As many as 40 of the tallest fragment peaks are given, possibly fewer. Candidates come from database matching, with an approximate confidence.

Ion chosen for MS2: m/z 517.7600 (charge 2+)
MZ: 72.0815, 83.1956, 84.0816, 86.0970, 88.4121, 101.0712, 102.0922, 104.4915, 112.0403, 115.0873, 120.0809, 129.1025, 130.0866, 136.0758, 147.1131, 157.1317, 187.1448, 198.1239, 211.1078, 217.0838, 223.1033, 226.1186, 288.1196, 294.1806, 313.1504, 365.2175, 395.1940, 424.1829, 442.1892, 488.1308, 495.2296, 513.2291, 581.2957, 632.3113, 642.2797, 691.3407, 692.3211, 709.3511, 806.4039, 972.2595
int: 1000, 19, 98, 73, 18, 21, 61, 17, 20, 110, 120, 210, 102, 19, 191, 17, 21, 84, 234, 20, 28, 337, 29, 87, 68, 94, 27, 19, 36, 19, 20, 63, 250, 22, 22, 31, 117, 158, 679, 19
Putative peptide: [Acetyl]-SVPQSEAFK (high)
Modified residues: acetylation on the N-terminus
Elemental formula: C46H71N11O16
Calculated mass: 1033.5080 Da
Mass error: -2.5 ppm
Bond coverage: 6 of 8
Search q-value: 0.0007
Protein's organism: Verticillium dahliae
Neutral mass: 1033.505 Da
Fragment assignments:
147.1131 → y1
294.1806 → y2
365.2175 → y3
581.2957 → y5
709.3511 → y6
806.4039 → y7
129.1025 → y1-H2O
130.0866 → y1-NH3
691.3407 → y6-H2O
692.3211 → y6-NH3
395.1940 → y7-NH3(2+)
211.1078 → b2-H2O
198.1239 → PQ-CO internal
217.0838 → SE internal
226.1186 → PQ internal
288.1196 → SEA internal
313.1504 → PQS internal
513.2291 → PQSEA internal
72.0815 → Imm-V
84.0816 → Imm-K-NH3
101.0712 → Imm-Q
120.0809 → Imm-F

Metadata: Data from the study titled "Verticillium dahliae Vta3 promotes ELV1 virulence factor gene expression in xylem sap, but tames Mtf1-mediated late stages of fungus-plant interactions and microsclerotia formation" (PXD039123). Organism: Verticillium dahliae JR2. The sample: strain: JR2; material: mycelium; medium: potato dextrose medium; time: 5 days growth; extract: GFP-Trap pull-down eluate. Digest: trypsin. The instrument used was Q Exactive HF. Charge deconvolution was applied to those fragments whose charge was readable.